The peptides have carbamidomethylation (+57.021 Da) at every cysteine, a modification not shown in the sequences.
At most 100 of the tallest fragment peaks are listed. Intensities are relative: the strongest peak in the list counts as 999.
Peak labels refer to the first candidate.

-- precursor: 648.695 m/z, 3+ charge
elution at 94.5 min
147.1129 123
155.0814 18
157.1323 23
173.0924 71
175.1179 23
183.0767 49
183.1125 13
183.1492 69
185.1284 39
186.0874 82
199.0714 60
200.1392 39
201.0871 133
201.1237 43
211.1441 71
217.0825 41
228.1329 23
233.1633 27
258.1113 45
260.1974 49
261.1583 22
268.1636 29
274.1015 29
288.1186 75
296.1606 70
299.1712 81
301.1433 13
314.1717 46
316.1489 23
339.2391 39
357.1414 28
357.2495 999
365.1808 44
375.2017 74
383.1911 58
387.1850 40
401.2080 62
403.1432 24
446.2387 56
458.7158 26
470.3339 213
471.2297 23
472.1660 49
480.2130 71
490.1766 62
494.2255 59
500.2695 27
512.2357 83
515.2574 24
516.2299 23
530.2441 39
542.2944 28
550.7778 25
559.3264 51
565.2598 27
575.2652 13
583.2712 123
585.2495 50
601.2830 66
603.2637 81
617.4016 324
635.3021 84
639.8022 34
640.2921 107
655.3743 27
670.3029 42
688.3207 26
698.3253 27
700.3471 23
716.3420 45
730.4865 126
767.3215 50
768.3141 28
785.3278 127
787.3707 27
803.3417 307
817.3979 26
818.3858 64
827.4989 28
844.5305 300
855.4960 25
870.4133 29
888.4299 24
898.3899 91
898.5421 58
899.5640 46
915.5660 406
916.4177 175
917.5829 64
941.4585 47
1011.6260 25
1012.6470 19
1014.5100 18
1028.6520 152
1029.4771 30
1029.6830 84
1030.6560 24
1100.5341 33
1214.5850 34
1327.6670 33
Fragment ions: {"147.1129": "y1 +K", "260.1974": "y2 +L", "357.2495": "y3 +P", "470.3339": "y4 +I", "617.4016": "y5 +F", "730.4865": "y6 +L", "844.5305": "y7 +N", "915.5660": "y8 +A", "1028.6520": "y9 +I", "201.0871": "b2 +EA", "314.1717": "b3 +L", "530.2441": "b5 +SE", "601.2830": "b6 +A", "688.3207": "b7 +S", "803.3417": "b8 +D", "916.4177": "b9 +I", "1214.5850": "b12 +IAN", "1327.6670": "b13 +L", "339.2391": "y3-H2O", "827.4989": "y7-NH3", "898.5421": "y8-NH3", "1011.6260": "y9-NH3", "183.0767": "b2-H2O", "296.1606": "b3-H2O", "383.1911": "b4-H2O", "512.2357": "b5-H2O", "583.2712": "b6-H2O", "670.3029": "b7-H2O", "785.3278": "b8-H2O", "173.0924": "a2", "888.4299": "a9", "157.1323": "AL-CO internal", "183.1125": "LS-H2O internal", "183.1492": "IP-CO internal", "185.1284": "AL internal", "186.0874": "AN internal", "199.0714": "SE-H2O internal", "200.1392": "NL-CO internal", "201.1237": "LS internal", "211.1441": "IP internal", "217.0825": "SE internal", "228.1329": "NL internal", "233.1633": "LF-CO internal", "261.1583": "LF internal", "274.1015": "ASD internal", "288.1186": "SEA internal", "299.1712": "IAN internal", "316.1489": "SDI internal", "375.2017": "NLF internal", "387.1850": "ASDI internal", "403.1432": "EASD internal", "446.2387": "ANLF internal"}
Best match: EALSEASDIIANLFIPLK, 0.99
Modifications: none
Molecular formula: C89H146N20O28
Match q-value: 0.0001
From protein: DNA-directed RNA polymerase subunit alpha (rpoA, P73297)
Protein positions: 208-225
Organism: Synechocystis sp.
Measured neutral mass: 1943.063 Da
Residues the ladder does not order: E1-A2, S4-E5

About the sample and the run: The sample was obtained from Synechocystis sp. PCC 6803 substr. GT-S. Experimental condition: treatment: BS3 chemical cross-linking. Protease for the digest: trypsin. Which instrument? Q Exactive HF.